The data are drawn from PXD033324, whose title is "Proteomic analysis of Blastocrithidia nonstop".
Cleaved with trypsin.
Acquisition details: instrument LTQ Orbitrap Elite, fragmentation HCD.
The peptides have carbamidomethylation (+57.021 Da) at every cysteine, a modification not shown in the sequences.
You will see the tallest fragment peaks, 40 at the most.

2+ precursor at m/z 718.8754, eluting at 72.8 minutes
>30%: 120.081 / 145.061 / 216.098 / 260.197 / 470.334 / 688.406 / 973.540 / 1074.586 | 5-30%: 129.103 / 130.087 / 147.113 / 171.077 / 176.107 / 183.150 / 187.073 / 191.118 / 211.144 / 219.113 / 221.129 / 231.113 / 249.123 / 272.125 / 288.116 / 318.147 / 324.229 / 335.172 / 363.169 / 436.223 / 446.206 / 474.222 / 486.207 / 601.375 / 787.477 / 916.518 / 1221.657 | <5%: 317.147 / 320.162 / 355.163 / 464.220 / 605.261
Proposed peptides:
1) SGAFTGEVSMPILK | 99%
PTMs: none
Chemical formula: C64H105N15O20S
Calculated mass: 1435.7381 Da
Explained intensity: 92%
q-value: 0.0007
Fragment annotation:
120.081 imm F
129.103 y1-18
130.087 y1-17
145.061 b2
147.113 y1
183.150 internal-PI-28
187.073 internal-GE
191.118 internal-AF-28
211.144 internal-PI
216.098 b3
219.113 internal-AF
221.129 internal-FT-28
231.113 internal-FT-18
249.123 internal-FT
260.197 y2
318.147 internal-VSM
320.162 internal-AFT
324.229 internal-PIL
335.172 a4
363.169 b4
436.223 a5
446.206 b5-18
464.220 b5
470.334 y4
601.375 y5
688.406 y6
787.477 y7
916.518 y8
973.540 y9
1074.586 y10
1221.657 y11